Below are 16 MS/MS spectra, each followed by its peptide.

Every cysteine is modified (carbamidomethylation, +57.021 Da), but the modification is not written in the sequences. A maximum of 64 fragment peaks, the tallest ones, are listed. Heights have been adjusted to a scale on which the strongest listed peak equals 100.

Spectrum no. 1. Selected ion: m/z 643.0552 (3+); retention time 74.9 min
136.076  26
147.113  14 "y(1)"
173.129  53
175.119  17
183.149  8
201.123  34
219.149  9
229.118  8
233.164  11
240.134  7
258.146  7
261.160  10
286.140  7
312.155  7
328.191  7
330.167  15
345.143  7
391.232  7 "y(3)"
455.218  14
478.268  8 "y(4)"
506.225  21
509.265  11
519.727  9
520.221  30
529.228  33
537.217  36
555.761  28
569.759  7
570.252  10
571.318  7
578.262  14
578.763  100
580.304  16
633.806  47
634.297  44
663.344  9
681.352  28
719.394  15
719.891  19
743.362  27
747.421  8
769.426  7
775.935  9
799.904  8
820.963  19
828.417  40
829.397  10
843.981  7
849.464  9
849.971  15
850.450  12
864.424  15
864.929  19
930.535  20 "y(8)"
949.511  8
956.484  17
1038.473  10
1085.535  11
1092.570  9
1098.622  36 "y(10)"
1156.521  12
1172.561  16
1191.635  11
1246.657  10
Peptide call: KIFLAQKPAPLLESPFK
Est. probability: 90%
Runners-up: -
PTMs: none
Intensity explained: 8%
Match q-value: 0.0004
Order not fixed by the main ion series: K1-K7, P8-A9, P10-E13, P15-F16

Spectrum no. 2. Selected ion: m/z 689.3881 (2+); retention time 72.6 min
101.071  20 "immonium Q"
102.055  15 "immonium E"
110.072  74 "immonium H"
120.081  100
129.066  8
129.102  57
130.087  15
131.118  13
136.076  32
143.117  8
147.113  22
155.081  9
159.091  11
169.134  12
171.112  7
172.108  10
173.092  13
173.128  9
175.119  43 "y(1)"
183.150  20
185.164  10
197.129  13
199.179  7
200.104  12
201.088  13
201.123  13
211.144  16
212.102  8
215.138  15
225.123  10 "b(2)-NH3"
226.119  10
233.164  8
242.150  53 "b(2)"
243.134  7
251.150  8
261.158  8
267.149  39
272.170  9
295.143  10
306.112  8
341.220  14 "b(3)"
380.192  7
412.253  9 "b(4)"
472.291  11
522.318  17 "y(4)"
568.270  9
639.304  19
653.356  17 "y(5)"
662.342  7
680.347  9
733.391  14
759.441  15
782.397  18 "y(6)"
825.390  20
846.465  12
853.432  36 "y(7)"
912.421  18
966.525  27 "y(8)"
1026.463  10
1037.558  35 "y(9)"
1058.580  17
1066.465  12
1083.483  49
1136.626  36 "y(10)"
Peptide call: LQVALAEMPLHR
Est. probability: 99%
Runners-up: -
PTMs: none
Intensity explained: 35%
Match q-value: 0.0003
Order not fixed by the main ion series: L1-Q2, P9-H11

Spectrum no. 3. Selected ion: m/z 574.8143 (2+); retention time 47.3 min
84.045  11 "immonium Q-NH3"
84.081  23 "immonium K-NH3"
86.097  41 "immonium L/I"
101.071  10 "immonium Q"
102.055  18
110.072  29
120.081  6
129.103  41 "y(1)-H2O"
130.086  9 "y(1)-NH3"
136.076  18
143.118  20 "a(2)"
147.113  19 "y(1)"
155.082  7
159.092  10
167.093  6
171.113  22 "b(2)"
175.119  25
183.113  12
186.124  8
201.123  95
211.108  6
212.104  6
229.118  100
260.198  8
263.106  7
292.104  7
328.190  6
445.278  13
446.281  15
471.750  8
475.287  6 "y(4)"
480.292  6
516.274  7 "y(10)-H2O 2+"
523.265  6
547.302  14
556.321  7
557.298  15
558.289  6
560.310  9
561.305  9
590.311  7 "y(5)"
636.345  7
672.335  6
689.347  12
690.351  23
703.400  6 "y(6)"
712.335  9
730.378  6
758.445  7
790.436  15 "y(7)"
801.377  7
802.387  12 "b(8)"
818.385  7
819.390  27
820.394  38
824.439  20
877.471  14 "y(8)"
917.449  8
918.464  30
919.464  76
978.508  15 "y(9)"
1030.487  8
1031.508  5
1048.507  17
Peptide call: VATSSLDQTVK
Est. probability: 99%
Runners-up: -
PTMs: none
Intensity explained: 26%
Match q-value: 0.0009
Order not fixed by the main ion series: V1-A2, T9-V10

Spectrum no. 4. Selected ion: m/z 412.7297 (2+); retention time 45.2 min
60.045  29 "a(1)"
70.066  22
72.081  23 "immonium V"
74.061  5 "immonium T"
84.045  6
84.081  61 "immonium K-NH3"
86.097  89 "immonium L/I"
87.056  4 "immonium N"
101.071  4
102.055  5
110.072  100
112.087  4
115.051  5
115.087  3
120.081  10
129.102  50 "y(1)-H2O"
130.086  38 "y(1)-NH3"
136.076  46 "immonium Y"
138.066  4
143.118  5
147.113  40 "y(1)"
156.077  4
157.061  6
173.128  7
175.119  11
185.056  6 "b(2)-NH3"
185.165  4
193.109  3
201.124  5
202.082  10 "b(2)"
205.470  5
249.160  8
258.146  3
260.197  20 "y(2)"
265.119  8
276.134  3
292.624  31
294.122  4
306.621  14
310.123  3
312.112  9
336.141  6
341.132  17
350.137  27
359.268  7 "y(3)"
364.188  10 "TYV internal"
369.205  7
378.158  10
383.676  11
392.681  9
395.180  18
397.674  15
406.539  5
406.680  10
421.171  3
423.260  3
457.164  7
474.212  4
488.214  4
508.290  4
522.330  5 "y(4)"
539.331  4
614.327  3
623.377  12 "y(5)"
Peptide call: SNTYVIK
Est. probability: 90%
Runners-up: NTSYVLK, 5%
The fragments do not clearly separate these candidates.
PTMs: none
Intensity explained: 50%
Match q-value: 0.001
Order not fixed by the main ion series: S1-N2

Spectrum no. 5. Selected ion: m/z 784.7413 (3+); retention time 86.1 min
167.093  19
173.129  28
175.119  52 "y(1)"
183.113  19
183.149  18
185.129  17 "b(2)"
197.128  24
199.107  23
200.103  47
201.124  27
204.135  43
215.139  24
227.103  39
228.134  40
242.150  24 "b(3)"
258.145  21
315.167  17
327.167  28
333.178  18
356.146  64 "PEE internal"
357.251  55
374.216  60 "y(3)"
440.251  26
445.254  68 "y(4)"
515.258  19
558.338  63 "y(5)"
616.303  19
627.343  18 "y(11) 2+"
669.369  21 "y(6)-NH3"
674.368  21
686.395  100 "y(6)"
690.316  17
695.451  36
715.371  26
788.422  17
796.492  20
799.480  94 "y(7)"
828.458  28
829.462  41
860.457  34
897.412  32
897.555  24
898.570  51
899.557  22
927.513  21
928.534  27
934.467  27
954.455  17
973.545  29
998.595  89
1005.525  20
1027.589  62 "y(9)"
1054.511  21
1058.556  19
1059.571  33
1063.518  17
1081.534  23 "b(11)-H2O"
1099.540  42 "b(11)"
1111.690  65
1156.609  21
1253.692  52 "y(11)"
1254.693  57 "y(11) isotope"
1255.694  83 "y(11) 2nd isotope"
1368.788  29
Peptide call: AIGQTELNASNPEEVLQLAAQR
Est. probability: 99%
Runners-up: -
PTMs: none
Intensity explained: 40%
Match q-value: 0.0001
Order not fixed by the main ion series: A1-I2, Q4-N11, P12-E13, E14-V15, A20-Q21

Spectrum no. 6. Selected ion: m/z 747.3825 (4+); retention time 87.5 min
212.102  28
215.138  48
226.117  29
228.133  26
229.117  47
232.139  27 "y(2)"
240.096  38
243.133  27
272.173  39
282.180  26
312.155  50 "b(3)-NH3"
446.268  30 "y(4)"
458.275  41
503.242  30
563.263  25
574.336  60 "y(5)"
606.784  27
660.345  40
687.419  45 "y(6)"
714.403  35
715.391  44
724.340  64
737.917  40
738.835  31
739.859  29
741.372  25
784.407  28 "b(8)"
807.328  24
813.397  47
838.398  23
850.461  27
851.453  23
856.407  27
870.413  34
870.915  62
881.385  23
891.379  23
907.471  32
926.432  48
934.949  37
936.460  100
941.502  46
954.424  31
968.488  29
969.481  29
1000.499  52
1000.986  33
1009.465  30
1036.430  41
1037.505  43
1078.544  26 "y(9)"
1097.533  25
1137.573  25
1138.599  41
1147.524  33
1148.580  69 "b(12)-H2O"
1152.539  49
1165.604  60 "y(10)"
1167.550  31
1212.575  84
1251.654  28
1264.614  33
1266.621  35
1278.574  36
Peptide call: TVQPVAMGPDGLPVDASSVSNNYIQTLGR
Est. probability: 90%
Runners-up: -
PTMs: none
Intensity explained: 16%
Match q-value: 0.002
Order not fixed by the main ion series: T1-G8, P9-V19, N21-Y23, T26-L27, G28-R29

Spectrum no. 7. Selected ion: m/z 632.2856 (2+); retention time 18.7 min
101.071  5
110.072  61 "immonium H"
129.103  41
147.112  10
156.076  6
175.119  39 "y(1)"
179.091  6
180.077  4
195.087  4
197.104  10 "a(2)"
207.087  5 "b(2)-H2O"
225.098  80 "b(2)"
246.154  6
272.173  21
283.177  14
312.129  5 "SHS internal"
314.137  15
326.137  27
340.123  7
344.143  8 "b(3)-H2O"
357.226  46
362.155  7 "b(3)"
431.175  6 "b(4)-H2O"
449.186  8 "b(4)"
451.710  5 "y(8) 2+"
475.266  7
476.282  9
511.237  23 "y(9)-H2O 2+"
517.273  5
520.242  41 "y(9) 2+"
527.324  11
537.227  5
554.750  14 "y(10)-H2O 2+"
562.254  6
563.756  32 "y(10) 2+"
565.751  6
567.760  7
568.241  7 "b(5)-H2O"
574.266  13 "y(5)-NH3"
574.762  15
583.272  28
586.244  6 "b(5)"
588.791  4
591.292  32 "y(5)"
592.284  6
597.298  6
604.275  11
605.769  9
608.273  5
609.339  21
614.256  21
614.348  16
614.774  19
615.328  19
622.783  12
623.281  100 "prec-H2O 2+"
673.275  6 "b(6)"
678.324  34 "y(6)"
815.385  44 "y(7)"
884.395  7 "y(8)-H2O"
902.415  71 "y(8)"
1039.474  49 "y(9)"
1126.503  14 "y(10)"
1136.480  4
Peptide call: HSHSHSPMSTR
Est. probability: 99%
Runners-up: -
PTMs: none
Intensity explained: 61%
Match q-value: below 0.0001
Order not fixed by the main ion series: P7-T10

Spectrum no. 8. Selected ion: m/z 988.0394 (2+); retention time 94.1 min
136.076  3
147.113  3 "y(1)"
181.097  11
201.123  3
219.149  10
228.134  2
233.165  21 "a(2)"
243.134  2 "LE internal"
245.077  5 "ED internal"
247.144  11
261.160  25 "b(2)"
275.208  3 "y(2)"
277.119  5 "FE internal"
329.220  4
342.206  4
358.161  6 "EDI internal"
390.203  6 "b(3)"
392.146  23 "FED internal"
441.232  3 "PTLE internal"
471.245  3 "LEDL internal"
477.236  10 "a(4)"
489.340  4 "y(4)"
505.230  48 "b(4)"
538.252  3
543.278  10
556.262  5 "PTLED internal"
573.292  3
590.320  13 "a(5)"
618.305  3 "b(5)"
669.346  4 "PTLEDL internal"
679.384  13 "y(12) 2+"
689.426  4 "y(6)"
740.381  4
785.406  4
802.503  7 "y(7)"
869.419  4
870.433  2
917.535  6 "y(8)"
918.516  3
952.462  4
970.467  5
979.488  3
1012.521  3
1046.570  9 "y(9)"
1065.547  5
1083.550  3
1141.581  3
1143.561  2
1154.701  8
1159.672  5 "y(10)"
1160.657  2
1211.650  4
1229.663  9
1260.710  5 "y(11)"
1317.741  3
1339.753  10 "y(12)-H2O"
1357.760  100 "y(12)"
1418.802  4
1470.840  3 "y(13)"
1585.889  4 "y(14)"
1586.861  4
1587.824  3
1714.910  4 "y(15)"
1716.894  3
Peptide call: IFEDIPTLEDLAETLKK
Est. probability: 99%
Runners-up: -
PTMs: none
Intensity explained: 71%
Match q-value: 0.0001
Order not fixed by the main ion series: I1-F2, A12-E13, T14-L15

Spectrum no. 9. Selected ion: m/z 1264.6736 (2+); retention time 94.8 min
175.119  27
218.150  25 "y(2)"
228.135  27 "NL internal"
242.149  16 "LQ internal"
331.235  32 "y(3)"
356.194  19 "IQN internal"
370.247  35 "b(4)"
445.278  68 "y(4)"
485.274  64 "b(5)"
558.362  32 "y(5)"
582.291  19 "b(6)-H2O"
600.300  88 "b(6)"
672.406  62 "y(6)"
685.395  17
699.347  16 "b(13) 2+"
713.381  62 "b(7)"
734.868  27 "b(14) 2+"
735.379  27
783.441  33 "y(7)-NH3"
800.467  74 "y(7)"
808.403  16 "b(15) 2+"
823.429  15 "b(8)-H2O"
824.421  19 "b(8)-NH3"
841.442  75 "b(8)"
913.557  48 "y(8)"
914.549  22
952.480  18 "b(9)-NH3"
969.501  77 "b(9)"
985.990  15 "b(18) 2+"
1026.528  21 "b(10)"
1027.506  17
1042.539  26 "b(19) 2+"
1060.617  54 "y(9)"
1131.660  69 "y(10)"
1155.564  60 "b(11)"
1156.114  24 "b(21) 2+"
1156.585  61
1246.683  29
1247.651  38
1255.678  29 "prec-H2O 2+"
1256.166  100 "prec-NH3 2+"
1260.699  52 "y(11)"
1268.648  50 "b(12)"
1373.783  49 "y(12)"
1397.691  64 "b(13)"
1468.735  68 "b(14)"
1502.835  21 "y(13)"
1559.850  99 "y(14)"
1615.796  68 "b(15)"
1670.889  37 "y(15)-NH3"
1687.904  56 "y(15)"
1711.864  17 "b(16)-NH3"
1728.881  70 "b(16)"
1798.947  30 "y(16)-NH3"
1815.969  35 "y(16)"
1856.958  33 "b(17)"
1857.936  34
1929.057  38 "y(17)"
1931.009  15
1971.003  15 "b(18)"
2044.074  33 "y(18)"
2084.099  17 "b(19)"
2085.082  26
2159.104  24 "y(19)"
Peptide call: KGAIDDLQQGELEAFIQNLNLAK
Est. probability: 99%
Runners-up: -
PTMs: none
Intensity explained: 88%
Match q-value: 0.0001
Order not fixed by the main ion series: K1-I4, A22-K23

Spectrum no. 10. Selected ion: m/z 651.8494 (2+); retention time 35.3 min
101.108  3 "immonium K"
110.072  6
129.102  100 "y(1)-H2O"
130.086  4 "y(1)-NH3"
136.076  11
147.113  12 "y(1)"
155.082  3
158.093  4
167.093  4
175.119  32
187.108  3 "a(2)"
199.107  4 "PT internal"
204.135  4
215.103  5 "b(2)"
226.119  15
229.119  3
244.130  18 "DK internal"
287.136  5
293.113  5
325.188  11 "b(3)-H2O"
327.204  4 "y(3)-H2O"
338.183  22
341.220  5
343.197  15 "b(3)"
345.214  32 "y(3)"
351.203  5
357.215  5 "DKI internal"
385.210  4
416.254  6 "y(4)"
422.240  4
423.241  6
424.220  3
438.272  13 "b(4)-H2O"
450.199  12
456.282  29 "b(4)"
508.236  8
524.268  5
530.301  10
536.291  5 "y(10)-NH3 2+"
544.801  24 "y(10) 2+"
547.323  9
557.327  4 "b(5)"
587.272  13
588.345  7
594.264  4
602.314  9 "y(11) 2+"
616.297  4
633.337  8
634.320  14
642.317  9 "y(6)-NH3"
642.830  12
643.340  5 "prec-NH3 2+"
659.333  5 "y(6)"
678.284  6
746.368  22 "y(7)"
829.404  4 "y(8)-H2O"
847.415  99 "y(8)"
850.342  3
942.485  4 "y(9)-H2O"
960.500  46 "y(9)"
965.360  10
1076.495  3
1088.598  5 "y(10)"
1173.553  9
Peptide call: VDKITSENAPTK
Est. probability: 99%
Runners-up: -
PTMs: none
Intensity explained: 65%
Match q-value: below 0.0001
Order not fixed by the main ion series: E7-N8, P10-T11

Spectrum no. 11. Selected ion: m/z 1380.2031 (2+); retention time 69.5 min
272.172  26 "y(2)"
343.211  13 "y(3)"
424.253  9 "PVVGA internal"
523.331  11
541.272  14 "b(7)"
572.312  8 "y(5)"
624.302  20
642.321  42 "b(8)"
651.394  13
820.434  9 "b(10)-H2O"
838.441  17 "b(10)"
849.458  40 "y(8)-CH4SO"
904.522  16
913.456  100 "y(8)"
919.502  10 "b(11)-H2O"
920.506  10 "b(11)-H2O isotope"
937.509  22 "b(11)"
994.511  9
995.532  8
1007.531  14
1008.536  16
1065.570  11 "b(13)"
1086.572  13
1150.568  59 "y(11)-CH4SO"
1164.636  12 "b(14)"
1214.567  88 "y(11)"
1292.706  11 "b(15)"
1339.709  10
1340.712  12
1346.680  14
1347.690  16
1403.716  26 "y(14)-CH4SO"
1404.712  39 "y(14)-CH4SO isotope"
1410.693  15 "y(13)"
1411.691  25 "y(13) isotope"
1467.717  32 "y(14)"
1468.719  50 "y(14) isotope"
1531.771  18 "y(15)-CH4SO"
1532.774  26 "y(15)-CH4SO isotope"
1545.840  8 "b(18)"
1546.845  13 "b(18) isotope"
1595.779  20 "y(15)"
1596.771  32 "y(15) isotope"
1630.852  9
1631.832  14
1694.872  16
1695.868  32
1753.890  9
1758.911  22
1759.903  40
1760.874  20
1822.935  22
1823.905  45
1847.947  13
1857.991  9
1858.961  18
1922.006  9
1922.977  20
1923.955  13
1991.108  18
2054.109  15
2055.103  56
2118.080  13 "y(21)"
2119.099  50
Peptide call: AVQGGGATPVVGAVQGPVPGM(+15.99)PPM(+15.99)TQAPR
Est. probability: 90%
Runners-up: -
PTMs: oxidation on M21 and oxidation on M24
Intensity explained: 57%
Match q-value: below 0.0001
Order not fixed by the main ion series: A1-A7, P9-V10, G12-A13, P17-V18, P19-M21, P22-M24, T25-Q26, P28-R29

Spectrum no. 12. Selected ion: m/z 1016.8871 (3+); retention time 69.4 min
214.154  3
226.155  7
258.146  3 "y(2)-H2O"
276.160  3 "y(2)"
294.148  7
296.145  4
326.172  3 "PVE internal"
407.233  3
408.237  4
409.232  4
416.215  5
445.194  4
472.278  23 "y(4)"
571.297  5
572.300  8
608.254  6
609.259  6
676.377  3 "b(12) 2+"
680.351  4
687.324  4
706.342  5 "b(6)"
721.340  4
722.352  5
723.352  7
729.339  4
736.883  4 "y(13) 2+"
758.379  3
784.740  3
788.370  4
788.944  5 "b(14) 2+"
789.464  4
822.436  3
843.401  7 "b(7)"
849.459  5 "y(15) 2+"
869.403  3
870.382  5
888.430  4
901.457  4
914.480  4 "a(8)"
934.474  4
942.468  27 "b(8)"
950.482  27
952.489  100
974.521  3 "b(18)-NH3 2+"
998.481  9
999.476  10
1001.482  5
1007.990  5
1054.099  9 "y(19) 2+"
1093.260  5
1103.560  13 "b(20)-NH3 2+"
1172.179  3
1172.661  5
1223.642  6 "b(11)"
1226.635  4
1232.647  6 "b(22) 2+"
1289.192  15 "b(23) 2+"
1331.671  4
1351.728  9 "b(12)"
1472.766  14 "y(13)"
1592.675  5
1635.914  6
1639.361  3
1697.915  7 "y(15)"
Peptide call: KGYEEVHVPALKPKPFGSEEQLLPVEK
Est. probability: 90%
Runners-up: -
PTMs: none
Intensity explained: 35%
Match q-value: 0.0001
Order not fixed by the main ion series: K1-V6, P9-L11, P13-K14, P15-L22, P24-V25, E26-K27

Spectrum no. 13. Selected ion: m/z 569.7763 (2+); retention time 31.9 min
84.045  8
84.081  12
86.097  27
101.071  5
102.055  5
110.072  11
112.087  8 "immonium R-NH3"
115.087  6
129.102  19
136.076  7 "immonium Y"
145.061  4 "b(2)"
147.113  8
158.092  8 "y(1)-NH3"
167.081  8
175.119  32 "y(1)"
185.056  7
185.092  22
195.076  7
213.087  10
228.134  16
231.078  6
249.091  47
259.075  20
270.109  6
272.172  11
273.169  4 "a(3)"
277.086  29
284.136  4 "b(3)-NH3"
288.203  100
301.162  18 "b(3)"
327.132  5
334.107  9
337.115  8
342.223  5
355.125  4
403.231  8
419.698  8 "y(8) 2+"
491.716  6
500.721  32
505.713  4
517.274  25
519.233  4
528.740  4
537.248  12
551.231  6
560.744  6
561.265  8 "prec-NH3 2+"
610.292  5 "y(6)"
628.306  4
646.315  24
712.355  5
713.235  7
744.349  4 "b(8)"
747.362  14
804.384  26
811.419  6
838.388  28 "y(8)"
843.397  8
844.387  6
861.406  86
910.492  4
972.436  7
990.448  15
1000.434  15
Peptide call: SGRPMASGYGR
Est. probability: 90%
Runners-up: -
PTMs: none
Intensity explained: 16%
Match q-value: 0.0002
Order not fixed by the main ion series: S1-G2, P4-M5, A6-G8, Y9-G10

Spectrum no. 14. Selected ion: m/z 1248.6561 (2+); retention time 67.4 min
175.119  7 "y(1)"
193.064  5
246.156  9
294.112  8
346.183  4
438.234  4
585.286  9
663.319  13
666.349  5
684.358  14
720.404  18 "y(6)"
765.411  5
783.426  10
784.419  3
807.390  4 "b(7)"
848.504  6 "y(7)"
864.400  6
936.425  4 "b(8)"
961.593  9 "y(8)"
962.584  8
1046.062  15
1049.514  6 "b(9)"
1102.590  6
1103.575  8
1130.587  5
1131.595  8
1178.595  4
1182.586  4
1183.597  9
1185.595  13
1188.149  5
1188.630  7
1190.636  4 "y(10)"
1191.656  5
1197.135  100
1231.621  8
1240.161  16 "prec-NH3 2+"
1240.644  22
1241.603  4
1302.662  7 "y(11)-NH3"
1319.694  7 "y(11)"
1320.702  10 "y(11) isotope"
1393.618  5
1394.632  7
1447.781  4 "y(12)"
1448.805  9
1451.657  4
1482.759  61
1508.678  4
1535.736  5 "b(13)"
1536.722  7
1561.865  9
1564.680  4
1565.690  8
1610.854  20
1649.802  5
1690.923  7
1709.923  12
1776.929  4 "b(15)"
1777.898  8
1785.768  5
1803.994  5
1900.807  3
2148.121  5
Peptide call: YKDGTELELKENDIKPLTSFR
Est. probability: 90%
Runners-up: -
PTMs: none
Intensity explained: 18%
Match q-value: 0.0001
Order not fixed by the main ion series: Y1-L7, N12-D13, P16-F20

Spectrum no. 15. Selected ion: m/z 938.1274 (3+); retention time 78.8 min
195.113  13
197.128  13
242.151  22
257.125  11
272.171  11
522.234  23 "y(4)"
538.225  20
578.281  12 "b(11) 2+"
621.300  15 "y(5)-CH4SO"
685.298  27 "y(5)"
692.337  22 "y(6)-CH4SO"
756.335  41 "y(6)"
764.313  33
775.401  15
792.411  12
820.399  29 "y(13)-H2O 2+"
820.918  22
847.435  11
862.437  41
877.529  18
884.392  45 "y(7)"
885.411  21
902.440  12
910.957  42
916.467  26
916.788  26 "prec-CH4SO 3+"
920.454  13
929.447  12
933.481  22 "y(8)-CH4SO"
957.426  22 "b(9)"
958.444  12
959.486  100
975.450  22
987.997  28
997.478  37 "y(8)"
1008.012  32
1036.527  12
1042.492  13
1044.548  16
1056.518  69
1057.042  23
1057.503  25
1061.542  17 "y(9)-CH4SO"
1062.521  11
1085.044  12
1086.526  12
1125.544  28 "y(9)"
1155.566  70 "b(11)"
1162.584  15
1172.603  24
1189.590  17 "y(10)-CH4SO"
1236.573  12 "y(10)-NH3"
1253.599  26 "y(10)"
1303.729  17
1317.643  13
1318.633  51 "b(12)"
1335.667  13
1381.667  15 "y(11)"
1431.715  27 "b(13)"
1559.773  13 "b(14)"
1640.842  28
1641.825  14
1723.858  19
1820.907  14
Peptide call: ISSTSHTQDVVYLQQQLQAYAM(+15.99)ER
Est. probability: 90%
Runners-up: -
PTMs: oxidation on M22
Intensity explained: 40%
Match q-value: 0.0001
Order not fixed by the main ion series: I1-D9, A21-R24

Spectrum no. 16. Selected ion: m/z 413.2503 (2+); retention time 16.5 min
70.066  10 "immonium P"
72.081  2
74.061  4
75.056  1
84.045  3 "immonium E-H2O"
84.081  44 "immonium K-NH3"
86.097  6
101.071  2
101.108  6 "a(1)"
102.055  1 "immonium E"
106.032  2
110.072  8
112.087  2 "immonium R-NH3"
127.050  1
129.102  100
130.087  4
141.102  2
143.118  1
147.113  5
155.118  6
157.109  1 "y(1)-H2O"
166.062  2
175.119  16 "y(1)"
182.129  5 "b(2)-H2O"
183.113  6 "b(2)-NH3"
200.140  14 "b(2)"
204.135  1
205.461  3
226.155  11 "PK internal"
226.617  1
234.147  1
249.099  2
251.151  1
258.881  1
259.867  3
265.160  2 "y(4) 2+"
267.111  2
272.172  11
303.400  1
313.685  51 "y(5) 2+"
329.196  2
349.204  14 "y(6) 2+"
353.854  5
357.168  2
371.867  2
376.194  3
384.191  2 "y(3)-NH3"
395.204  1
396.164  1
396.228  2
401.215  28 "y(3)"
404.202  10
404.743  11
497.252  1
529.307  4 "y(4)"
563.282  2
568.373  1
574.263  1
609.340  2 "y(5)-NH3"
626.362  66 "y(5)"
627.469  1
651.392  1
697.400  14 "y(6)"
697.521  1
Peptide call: KAPKPER
Est. probability: 99%
Runners-up: -
PTMs: none
Intensity explained: 58%
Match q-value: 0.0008
Order not fixed by the main ion series: P5-E6

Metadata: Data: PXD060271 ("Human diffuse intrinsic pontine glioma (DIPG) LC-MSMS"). Species: Homo sapiens. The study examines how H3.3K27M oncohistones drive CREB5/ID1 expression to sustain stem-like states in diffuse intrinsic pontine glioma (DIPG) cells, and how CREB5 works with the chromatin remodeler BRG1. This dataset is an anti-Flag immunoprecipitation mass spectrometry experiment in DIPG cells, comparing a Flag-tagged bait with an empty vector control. Experimental condition: material: cells; extract: anti-Flag immunoprecipitation. Enzyme used for proteolysis: trypsin. Measured on Q Exactive HF (HCD).